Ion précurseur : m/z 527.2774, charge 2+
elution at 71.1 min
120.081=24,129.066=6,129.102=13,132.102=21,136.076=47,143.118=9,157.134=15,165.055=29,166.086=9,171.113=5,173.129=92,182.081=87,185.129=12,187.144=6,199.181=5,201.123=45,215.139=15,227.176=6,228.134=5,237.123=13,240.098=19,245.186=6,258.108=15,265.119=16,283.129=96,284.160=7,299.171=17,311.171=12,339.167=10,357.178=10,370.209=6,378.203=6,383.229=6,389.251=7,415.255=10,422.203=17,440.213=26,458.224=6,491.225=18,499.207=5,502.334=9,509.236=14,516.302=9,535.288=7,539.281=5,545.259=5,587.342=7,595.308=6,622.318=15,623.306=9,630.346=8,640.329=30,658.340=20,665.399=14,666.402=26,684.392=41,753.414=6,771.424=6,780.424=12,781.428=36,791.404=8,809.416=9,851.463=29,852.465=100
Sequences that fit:
1) EQVTSLITY - very high, 99%
Elemental formula: C47H76N10O17
Theoretical neutral mass: 1052.5390 Da
Precursor mass error: +1.2 ppm
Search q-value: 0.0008
Measured neutral mass: 1052.540 Da
Labelled peaks:
| m/z | ion |
|---|---|
| 136.076 | Imm-Y |
| 182.081 | y1 |
| 240.098 | b2-H2O |
| 258.108 | b2 |
| 265.119 | y2-H2O |
| 283.129 | y2 |
| 339.167 | b3-H2O |
| 357.178 | b3 |
| 378.203 | y3-H2O |
| 415.255 | int. TSLI |
| 440.213 | b4-H2O |
| 458.224 | b4 |
| 545.259 | b5 |
| 630.346 | a6 |
| 640.329 | b6-H2O |
| 658.340 | b6 |
| 753.414 | b7-H2O |
| 771.424 | b7 |
Another precursor seems to contribute: SLADYILTR (2+), giving b2 201.123, y3 389.251, y4 502.334, y5 665.399, y6 780.424, y7 851.463

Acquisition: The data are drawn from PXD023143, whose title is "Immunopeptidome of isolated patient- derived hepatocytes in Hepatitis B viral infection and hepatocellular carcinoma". The biological source of the sample is Homo sapiens. The sample: extract: HLA-I bound peptides (immunoprecipitation). The peptides were not produced by a protease digestion step. Note that the data were acquired on Orbitrap Fusion Lumos with HCD fragmentation.